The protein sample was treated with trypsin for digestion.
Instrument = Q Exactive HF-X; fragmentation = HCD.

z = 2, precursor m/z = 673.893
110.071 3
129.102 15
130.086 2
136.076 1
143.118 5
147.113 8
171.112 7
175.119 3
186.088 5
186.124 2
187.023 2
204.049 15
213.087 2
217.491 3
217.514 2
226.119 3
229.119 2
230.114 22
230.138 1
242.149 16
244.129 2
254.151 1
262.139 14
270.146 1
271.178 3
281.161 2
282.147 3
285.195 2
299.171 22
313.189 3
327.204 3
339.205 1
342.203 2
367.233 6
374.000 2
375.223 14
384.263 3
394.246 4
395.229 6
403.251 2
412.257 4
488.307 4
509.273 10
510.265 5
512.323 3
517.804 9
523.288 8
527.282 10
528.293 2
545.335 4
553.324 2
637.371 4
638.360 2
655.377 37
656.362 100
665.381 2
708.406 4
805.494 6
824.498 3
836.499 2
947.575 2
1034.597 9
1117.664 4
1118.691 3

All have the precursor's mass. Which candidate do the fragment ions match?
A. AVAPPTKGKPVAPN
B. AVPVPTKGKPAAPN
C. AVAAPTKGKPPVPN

AVAAPTKGKPPVPN, option C.

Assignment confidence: 0.99
Fragment annotation:
| m/z | ion |
|---|---|
| 230.11 | y2 |
| 242.15 | b3 |
| 517.80 | y10++ |
| 1034.60 | y10 |
| 523.29 | y5 |
| 171.11 | b2 |
| 143.12 | a2 |
| 1117.66 | b12 |
| 708.41 | y7 |
| 327.20 | internal PTK |
| 313.19 | b4 |
| 824.50 | b9 |
| 285.20 | a4 |
| 553.32 | y11++ |
| 836.50 | y8 |
| 213.09 | y2-NH3 |
| 665.38 | p-NH3++ |
| 270.15 | internal APT |
| 339.21 | internal VAAP |